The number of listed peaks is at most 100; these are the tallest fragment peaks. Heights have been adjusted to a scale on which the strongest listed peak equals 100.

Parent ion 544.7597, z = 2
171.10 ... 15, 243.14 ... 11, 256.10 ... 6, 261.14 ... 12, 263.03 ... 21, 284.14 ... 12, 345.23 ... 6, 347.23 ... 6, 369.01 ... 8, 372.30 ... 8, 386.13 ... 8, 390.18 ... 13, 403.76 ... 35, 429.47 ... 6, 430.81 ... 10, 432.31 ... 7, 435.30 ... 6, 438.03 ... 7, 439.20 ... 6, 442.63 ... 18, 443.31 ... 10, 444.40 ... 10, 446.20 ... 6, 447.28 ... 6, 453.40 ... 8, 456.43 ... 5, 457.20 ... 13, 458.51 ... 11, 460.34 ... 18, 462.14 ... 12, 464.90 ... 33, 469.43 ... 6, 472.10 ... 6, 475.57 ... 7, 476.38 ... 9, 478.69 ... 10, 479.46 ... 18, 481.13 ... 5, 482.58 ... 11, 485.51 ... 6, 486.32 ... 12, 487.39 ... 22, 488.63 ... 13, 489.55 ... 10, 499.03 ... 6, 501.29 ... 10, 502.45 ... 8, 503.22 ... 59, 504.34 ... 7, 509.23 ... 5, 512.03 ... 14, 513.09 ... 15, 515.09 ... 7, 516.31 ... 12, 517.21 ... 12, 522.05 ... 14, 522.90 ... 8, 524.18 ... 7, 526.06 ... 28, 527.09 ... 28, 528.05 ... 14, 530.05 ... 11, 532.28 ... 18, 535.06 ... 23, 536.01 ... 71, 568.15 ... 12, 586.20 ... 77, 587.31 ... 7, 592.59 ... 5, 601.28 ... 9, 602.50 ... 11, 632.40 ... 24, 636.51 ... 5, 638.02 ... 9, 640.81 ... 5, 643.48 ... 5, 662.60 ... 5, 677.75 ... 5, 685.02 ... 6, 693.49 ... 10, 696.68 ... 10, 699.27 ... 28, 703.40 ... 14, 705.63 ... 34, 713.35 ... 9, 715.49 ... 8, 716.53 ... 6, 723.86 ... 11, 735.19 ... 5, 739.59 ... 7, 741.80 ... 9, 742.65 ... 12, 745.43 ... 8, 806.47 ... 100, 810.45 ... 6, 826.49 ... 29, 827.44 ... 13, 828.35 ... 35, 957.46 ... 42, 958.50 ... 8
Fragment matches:
586.20,b(6)
536.01,p-H2O++
503.22,y(4)
957.46,b(9)
828.35,b(8)
699.27,b(7)
632.40,y(5)
703.40,y(6)
457.20,b(5)
390.18,y(3)
568.15,b(6)-H2O
261.14,y(2)
243.14,y(2)-H2O
386.13,b(4)
958.50,b(9) iso1
587.31,b(6) iso1
504.34,y(4) iso1
Proposed peptide: AADQAELEEI (99%)
PTMs: none | Elemental formula: C45H73N11O20 | Theoretical neutral mass: 1087.5033 Da | Precursor error: +1.4 ppm | Share of listed intensity explained: 30% | Backbone bonds with an ion: 6 of 9 | Cleavage: one end was not made by the enzyme | Order not fixed by the main ion series: A1-Q4

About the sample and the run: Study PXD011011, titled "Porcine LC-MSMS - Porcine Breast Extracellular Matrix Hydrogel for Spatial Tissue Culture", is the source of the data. The sample under study is from Sus scrofa domesticus. Breast fatty tissue homogenised, defatted, decellularised with Triton X-100 or CHAPSO plus lipase, lyophilised; ECM proteins extracted with NaCl and urea/thiourea gradient, pooled, dialysed; LC-MS/MS on LTQ Orbitrap Elite. Sample details: material: decellularized breast fatty tissue extracellular matrix. Protein digestion was performed with trypsin. Instrument of acquisition: LTQ Orbitrap Elite. Low-resolution MS/MS; allow 0.5 m/z on fragment masses.